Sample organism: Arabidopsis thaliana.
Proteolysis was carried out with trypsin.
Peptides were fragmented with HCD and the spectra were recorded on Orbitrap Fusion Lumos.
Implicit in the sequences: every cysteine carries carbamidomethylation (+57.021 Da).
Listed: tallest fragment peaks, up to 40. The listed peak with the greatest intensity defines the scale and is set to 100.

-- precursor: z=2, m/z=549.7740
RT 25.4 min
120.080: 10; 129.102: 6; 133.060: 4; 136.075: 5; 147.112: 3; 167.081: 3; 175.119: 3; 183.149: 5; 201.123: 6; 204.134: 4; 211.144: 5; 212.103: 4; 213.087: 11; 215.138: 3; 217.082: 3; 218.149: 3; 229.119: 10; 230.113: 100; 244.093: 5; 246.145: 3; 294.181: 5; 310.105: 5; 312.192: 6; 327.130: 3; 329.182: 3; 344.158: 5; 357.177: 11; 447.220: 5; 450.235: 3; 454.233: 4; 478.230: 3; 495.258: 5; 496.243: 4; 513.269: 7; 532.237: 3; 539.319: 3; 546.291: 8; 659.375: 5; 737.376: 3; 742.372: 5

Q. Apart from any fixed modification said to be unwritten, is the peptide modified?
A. No, nothing to report.

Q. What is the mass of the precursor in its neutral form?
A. 1097.533 Da = 2 × (m/z − 1.00728).

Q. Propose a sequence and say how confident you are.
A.
#1 LDQPLTSNPN [99%]

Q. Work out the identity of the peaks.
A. y1 133.060; internal-PL-CO 183.149; a2 201.123; internal-PL 211.144; y2-H2O 212.103; y2-NH3 213.087; internal-LT 215.138; b2 229.119; y2 230.113; internal-DQ 244.093; internal-PLT-H2O 294.181; internal-PLT 312.192; y3-NH3 327.130; a3 329.182; y3 344.158; b3 357.177; b4 454.233; internal-PLTSN 513.269; y5 532.237; b7-H2O 737.376; y7 742.372